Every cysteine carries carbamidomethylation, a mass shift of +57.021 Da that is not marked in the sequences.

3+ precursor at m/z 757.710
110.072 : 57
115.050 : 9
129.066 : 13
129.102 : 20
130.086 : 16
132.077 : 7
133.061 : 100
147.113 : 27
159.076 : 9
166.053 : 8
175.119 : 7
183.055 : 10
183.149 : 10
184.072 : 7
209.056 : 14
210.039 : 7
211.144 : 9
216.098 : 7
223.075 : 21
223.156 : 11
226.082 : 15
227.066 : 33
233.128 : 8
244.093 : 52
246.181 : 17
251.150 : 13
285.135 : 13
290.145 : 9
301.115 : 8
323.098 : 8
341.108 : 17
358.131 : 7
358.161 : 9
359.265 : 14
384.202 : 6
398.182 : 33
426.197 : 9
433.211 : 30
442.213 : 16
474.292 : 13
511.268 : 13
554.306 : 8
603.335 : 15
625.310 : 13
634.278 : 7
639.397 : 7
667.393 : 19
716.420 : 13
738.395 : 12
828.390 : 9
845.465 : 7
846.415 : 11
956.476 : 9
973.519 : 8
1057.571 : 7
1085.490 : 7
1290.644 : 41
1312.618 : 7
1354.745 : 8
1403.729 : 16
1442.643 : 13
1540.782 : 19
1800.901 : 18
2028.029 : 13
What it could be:
1) DQGGLPYHISTEQEIEDLVK	99%
Mods: none
Molecular formula: C99H155N25O36
Residues the ladder does not order: D1-Q2, G4-L5, P6-Y7, S10-E12
Assigned peaks: y1 147.113, y2 246.181, y3 359.265, y4 474.292, y5 603.335, y6 716.420, y7 845.465, y8 973.519, y11 1290.644, y12 1403.729, y13 1540.782, y15 1800.901, y18 2028.029, b2 244.093, b3 301.115, y1-H2O 129.102, y1-NH3 130.086, b2-H2O 226.082, b2-NH3 227.066, b4-NH3 341.108, a2 216.098, GG internal 115.050, LP-CO internal 183.149, LP internal 211.144, HI-CO internal 223.156, HI internal 251.150, IED internal 358.161, PYH internal 398.182, LPYH internal 511.268, immonium H 110.072

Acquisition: The study's record names Spodoptera frugiperda and Trichoplusia ni. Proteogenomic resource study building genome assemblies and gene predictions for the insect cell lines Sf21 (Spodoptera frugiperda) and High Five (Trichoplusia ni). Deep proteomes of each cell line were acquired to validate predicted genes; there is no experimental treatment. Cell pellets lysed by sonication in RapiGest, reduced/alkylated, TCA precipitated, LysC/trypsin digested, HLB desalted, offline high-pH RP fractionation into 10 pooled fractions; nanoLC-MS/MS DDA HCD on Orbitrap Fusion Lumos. Sample conditions: strain: Sf21; material: cells; extract: tryptic peptides, high pH reversed-phase prefractionated; method: MaxQuant Andromeda peak list, HCD FTMS. Proteins were proteolysed with trypsin. Note that fragments of known charge are reported as if singly charged.